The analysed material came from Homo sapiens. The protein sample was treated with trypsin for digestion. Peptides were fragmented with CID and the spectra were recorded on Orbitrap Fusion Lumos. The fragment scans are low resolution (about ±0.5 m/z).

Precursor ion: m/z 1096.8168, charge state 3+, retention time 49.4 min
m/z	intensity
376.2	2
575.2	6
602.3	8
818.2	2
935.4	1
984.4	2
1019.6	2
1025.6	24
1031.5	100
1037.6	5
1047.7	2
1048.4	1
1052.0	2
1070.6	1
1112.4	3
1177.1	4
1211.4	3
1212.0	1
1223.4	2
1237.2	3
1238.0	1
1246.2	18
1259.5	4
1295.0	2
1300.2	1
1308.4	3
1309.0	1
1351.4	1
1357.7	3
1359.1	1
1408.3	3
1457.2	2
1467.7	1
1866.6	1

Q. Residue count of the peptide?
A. 23 residues in total.

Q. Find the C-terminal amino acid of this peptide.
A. The residue is lysine (K).

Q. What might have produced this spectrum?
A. (+229.16)-TEDGGEFEEGASENNAK(+229.16)ES(+79.97)S(+79.97)PEK(+229.16) (fairly confident); (+229.16)-TEDGGEFEEGAS(+79.97)ENNAK(+229.16)ESS(+79.97)PEK(+229.16) (doubtful)
The site of the modification is ambiguous.

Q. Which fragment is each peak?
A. y1 = 376.2, b3 = 575.2, y3 = 602.3, b17^2 = 1112.4, b18^2 = 1177.1, b19-98^2 = 1211.4, b9 = 1223.4, b20-98^2 = 1295.0, y20-98^2 = 1308.4, b11 = 1351.4, y20^2 = 1357.7, b22-98^2 = 1408.3

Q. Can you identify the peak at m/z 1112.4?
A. Identity of m/z 1112.4: b17^2 - the first 17 residues (TEDGGEFEEGASENNAK), charge 2+.

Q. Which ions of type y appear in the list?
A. y1, y3 and y20.

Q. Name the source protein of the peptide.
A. 17S U2 SnRNP complex component HTATSF1 (HTATSF1, O43719), residues 434 to 456.

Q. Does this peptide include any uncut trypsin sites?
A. Yes: after K17 (1 in all).